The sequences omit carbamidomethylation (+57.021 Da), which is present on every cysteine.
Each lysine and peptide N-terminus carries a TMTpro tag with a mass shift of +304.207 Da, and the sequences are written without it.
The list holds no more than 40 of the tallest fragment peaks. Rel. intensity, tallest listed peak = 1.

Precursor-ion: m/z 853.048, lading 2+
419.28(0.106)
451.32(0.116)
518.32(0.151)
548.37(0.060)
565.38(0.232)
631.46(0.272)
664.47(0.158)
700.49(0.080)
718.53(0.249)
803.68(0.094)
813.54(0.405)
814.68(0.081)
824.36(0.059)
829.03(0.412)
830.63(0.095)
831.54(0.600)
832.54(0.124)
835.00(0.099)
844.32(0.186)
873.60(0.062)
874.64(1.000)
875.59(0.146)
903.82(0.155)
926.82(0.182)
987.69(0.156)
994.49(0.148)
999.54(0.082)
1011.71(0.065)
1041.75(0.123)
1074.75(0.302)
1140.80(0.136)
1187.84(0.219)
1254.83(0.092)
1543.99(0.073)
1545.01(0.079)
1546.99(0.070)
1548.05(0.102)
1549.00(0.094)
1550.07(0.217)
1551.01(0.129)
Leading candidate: NVLSLPIVNK
Confidence: 99%
Backbone bonds with an ion: 8 of 9
From protein: Cone cGMP-specific 3',5'-cyclic phosphodiesterase subunit alpha' (PDE6C, P51160)
Residues: 386-395
Species: Homo sapiens
Neutral mass: 1704.081 Da
Residues the ladder does not order: P6-I7
Peaks accounted for:
419.28(0.106) b(1)
451.32(0.116) y(1)
518.32(0.151) b(2)
548.37(0.060) y(2)-NH3
565.38(0.232) y(2)
631.46(0.272) b(3)
664.47(0.158) y(3)
700.49(0.080) b(4)-H2O
718.53(0.249) b(4)
803.68(0.094) ?
813.54(0.405) b(5)-H2O
814.68(0.081) b(5)-H2O isotope
824.36(0.059) ?
829.03(0.412) ?
830.63(0.095) ?
831.54(0.600) b(5)
832.54(0.124) b(5) isotope
835.00(0.099) ?
844.32(0.186) precursor-H2O^2+
873.60(0.062) ?
874.64(1.000) y(5)
875.59(0.146) y(5) isotope
903.82(0.155) ?
926.82(0.182) ?
987.69(0.156) y(6)
994.49(0.148) ?
999.54(0.082) ?
1011.71(0.065) ?
1041.75(0.123) b(7)
1074.75(0.302) y(7)
1140.80(0.136) b(8)
1187.84(0.219) y(8)
1254.83(0.092) b(9)
1543.99(0.073) ?
1545.01(0.079) ?
1546.99(0.070) ?
1548.05(0.102) ?
1549.00(0.094) ?
1550.07(0.217) ?
1551.01(0.129) ?

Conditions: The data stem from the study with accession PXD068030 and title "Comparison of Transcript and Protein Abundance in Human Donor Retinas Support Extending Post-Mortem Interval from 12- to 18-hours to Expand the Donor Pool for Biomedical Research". The biological source of the sample is Homo sapiens. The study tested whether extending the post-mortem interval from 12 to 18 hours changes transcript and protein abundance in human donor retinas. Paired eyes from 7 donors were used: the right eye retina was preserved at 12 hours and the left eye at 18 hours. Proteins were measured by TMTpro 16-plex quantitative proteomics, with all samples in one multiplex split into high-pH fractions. Conditions of this sample: material: retina (macular punch inferior to fovea); mixed in multiplex: post-mortem interval 12 h and 18 h, 7 donors; fraction: high pH fraction 40% acetonitrile. Proteins were subjected to digestion with trypsin. MS instrument: Orbitrap Eclipse | fragmentation: CID. Fragments were measured at unit resolution, so match them within 0.5 m/z.